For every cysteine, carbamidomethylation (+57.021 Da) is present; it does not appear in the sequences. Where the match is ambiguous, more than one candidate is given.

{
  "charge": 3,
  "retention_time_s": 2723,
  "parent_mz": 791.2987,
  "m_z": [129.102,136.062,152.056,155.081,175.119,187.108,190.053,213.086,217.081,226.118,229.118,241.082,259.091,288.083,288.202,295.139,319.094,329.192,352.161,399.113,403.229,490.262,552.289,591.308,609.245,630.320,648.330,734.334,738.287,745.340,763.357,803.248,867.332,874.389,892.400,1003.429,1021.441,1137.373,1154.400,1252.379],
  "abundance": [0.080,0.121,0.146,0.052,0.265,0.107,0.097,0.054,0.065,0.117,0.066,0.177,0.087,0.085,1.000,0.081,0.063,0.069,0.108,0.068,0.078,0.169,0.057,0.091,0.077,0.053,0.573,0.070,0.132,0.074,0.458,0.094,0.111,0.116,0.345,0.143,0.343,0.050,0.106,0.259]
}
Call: GPAGS[Phospho]PCEEGDDVEEDGTSDLR (0.99)
Modified residues: phosphorylation on S5; Chemical formula: C89H139N26O46PS; Monoisotopic mass: 2370.8795 Da; Precursor error: -2.2 ppm; Share of listed intensity explained: 81%; Cleavages seen: 12 of 21; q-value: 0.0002; Protein match: Zinc finger CCCH domain-containing protein 18 (Zc3h18, Q0P678); Residues: 88-109; Protein's organism: Mus musculus; Neutral mass: 2370.874 Da; Order taken from the database: G1-P2, G4-D12
Marked peaks: b2+ at 155.08; y1+ at 175.12; b3+ at 226.12; int(VE) at 229.12; int(EE-H2O) at 241.08; int(EE) at 259.09; int(GDD) at 288.08; y2+ at 288.20; b5-H3PO4+ at 352.16; y3+ at 403.23; y4+ at 490.26; y5+ at 591.31; b7-H3PO4+ at 609.25; y6-H2O+ at 630.32; y6+ at 648.33; b8-H3PO4+ at 738.29; y7-H2O+ at 745.34; y7+ at 763.36; b9-H3PO4+ at 867.33; y8-H2O+ at 874.39; y8+ at 892.40; y9-H2O+ at 1003.43; y9+ at 1021.44; b12-H3PO4+ at 1154.40; b12+ at 1252.38

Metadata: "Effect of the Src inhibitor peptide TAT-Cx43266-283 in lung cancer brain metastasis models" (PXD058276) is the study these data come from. Sample species: Mus musculus. Experimental condition: extract: phosphopeptides (titanium dioxide enrichment). Cleaved with trypsin. Which instrument? Q Exactive.